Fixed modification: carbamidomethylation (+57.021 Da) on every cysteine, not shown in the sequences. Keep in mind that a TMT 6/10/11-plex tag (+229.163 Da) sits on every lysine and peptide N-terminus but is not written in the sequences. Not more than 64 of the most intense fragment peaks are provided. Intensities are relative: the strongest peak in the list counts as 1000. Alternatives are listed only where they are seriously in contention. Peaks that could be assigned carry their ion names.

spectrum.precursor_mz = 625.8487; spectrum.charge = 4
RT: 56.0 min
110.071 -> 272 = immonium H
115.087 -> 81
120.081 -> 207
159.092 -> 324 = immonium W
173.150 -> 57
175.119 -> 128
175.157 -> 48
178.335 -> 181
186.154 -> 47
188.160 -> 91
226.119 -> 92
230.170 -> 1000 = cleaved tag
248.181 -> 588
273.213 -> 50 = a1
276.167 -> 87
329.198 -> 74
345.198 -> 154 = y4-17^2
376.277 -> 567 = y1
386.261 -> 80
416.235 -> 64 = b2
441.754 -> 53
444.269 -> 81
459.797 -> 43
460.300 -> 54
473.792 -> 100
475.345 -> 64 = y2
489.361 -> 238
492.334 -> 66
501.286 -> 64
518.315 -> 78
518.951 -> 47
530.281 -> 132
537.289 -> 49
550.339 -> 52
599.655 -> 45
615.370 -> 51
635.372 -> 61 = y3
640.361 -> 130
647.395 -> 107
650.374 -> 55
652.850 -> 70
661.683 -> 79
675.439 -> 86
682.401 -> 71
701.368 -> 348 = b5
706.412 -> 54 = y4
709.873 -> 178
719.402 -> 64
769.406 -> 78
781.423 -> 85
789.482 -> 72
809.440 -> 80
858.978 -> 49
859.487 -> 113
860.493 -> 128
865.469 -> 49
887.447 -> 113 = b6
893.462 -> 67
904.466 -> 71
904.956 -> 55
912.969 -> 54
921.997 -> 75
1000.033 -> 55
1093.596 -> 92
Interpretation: ADLGDWHKVNAEACVK (probable); else DVGRPQPGRENFQNWLK selected as M+1 (unlikely)
Modified residues: only the fixed ones | Formula: C102[13C]12H181N26[15N]3O31S | Matched intensity: 39% | Backbone bonds with an ion: 7 of 15 | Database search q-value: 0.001 | Taxon: Homo sapiens | Order not shown by the fragments: A1-D2, L3-D5, H7-E12

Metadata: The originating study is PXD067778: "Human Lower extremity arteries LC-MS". The sample was obtained from Homo sapiens. The study screens proteins in lower extremity arteries from patients with type 2 diabetes and from non-diabetic controls to find therapeutic targets for diabetic vascular complications. Three diabetic and three control artery samples, obtained at amputation, were labelled with a 6-plex TMT and measured together in repeated injections. Sample details: material: lower extremity artery. Proteins were subjected to digestion with trypsin. The peptide ions were fragmented by HCD; the mass spectrometer was TripleTOF 5600.